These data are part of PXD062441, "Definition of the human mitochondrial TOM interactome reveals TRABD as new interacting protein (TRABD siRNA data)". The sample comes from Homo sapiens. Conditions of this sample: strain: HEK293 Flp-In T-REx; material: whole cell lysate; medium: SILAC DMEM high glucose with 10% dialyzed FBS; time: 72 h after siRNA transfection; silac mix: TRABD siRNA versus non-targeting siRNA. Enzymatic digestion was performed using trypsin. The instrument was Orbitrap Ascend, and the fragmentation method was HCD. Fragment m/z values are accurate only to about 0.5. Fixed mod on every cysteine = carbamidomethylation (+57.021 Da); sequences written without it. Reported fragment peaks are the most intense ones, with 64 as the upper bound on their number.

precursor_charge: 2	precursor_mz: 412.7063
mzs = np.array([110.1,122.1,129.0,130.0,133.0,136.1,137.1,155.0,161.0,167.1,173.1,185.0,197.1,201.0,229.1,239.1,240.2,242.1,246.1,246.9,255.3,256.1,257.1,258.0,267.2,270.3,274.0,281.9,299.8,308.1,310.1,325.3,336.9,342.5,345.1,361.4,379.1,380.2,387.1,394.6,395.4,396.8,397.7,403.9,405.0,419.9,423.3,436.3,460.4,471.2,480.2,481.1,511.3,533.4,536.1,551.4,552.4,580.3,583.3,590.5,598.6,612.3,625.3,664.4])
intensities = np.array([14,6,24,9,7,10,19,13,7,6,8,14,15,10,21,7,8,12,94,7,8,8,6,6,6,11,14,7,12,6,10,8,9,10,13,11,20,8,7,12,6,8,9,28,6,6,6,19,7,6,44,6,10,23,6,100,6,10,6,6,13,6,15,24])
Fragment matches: 185.0 y1 +R[+10.0083], 242.1 y2 +G, 379.1 y3 +H, 480.2 y4 +T, 551.4 y5 +A, 664.4 y6 +L, 274.0 b2 +CL, 345.1 b3 +A, 583.3 b5 +TH, 167.1 y1-H2O, 256.1 b2-H2O, 133.0 a1, 246.1 a2, 612.3 a6, 403.9 prec-H2O++, 110.1 imm. H, 481.1 y4 isotope, 552.4 y5 isotope
Candidate: CLATHGR[+10.0083]
P(correct): 0.99
Modifications: a heavy SILAC label on R7; Explained intensity: 48%; Bond coverage: 6 of 6; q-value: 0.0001; From protein: Fatty acid synthase (FASN, P49327); Species: Homo sapiens; Observed mass: 823.398 Da